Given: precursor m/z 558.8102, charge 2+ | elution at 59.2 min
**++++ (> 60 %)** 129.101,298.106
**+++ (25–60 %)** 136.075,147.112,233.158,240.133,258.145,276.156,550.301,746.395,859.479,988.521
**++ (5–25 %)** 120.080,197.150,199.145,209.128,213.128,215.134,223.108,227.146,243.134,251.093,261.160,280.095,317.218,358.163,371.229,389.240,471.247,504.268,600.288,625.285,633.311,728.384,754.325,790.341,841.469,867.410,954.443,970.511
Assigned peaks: 147.112 is y(1); 276.156 is y(2); 389.240 is y(3); 504.268 is y(4); 633.311 is y(5); 746.395 is y(6); 859.479 is y(7); 988.521 is y(8); 258.145 is b(2); 371.229 is b(3); 728.384 is b(6); 841.469 is b(7); 970.511 is b(8); 129.101 is y(1)-18; 240.133 is b(2)-18; 550.301 is precursor-17^2+; 243.134 is EI internal; 358.163 is IED internal; 471.247 is IIED internal
Matches:
  KEIIEDIEK (prob. 99%)
PTMs: none; Calculated mass: 1115.6074 Da; Mass error: -1.4 ppm; Bonds covered: 8 of 8; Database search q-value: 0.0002; Observed mass: 1115.606 Da; Cleavage: one end was not made by the enzyme

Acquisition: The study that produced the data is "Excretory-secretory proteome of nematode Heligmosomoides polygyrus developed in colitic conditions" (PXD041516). The sample was taken from Heligmosomoides polygyrus bakeri. Recorded for this sample: material: excretory-secretory products; time: L4 stage (6 days post infection). Proteins were digested with trypsin. Mass spectrometer used: LTQ Orbitrap Elite.